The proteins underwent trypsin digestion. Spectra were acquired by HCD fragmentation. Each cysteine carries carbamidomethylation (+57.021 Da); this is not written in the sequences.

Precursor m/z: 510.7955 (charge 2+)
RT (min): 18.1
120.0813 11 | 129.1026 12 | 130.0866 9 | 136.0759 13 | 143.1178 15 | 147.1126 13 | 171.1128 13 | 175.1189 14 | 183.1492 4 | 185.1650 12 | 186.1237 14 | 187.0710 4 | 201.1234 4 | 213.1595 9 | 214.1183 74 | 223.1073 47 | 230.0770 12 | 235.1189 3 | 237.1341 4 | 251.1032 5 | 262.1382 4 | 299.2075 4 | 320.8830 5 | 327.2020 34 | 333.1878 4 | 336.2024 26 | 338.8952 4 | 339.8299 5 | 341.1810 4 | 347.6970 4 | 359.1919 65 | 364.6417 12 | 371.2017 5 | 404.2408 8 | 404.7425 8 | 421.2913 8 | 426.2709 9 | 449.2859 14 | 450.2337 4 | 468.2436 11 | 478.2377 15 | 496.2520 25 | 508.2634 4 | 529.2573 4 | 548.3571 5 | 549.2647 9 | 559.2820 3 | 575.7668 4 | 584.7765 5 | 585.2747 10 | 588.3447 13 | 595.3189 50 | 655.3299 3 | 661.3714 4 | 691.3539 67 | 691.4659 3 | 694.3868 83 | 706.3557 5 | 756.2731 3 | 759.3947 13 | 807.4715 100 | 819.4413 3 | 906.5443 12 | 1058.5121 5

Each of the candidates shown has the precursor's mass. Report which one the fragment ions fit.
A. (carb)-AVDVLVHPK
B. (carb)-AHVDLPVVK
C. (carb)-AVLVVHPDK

(C)

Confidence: confident
Peak labels: {"147.1126": "y1+", "262.1382": "y2+", "359.1919": "y3+", "496.2520": "y4+", "595.3189": "y5+", "694.3868": "y6+", "347.6970": "y6++", "807.4715": "y7+", "404.2408": "y7++", "906.5443": "y8+", "214.1183": "b2+", "327.2020": "b3+", "426.2709": "b4+", "129.1026": "y1-H2O+", "130.0866": "y1-NH3+", "341.1810": "y3-H2O+", "478.2377": "y4-H2O+", "186.1237": "a2+", "299.2075": "a3+", "185.1650": "int. VL-CO", "213.1595": "int. VL", "235.1189": "int. HP", "237.1341": "int. VH", "336.2024": "int. VVH", "449.2859": "int. LVVH", "404.7425": "y7++ isotope"}